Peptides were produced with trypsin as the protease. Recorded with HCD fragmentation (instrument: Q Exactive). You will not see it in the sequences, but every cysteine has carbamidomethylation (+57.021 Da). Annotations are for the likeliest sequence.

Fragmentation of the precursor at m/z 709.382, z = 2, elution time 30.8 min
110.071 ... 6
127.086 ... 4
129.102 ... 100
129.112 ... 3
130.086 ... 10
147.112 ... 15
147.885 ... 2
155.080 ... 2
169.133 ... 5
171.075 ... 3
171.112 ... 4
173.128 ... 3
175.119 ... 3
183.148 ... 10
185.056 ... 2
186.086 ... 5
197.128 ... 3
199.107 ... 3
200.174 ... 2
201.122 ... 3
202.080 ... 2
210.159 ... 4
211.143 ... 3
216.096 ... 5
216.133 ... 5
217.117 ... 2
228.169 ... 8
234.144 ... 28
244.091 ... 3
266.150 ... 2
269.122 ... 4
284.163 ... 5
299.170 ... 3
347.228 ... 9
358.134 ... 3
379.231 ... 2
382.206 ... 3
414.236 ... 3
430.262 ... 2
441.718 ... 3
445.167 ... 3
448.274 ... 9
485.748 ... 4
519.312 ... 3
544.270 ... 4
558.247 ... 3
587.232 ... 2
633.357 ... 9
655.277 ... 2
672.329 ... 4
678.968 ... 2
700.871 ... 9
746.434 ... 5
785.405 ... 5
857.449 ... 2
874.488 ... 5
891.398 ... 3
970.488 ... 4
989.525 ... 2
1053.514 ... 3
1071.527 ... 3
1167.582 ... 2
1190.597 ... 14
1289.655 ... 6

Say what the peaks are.
* 147.112 = y1
* 234.144 = y2
* 347.228 = y3
* 448.274 = y4
* 519.312 = y5
* 633.357 = y6
* 746.434 = y7
* 874.488 = y8
* 989.525 = y9
* 1190.597 = y11
* 1289.655 = y12
* 228.169 = b2
* 544.270 = b5
* 672.329 = b6
* 785.405 = b7
* 970.488 = b9
* 485.748 = b9++
* 1071.527 = b10
* 129.102 = y1-H2O
* 130.086 = y1-NH3
* 216.133 = y2-H2O
* 217.117 = y2-NH3
* 430.262 = y4-H2O
* 210.159 = b2-H2O
* 211.143 = b2-NH3
* 441.718 = b8-NH3++
* 1053.514 = b10-H2O
* 1167.582 = b11-NH3
* 200.174 = a2
* 700.871 = precursor-NH3++
* 173.128 = int LS-CO
* 186.086 = int NA
* 201.122 = int LS
* 202.080 = int SN
* 216.096 = int DQ-CO
* 244.091 = int DQ
* 299.170 = int INA
* 358.134 = int NDQ
* 445.167 = int SNDQ

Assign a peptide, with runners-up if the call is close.
  KVSNDQINATLSK | secure

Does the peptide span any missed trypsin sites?
Number missed: 1, directly after K1.

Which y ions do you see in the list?
y1, y2, y3, y4, y5, y6, y7, y8, y9, y11 and y12.

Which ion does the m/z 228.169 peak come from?
m/z 228.169 is b2: the first 2 residues (KV), charge 1+.

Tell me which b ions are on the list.
b2, b5, b6, b7, b9 and b10.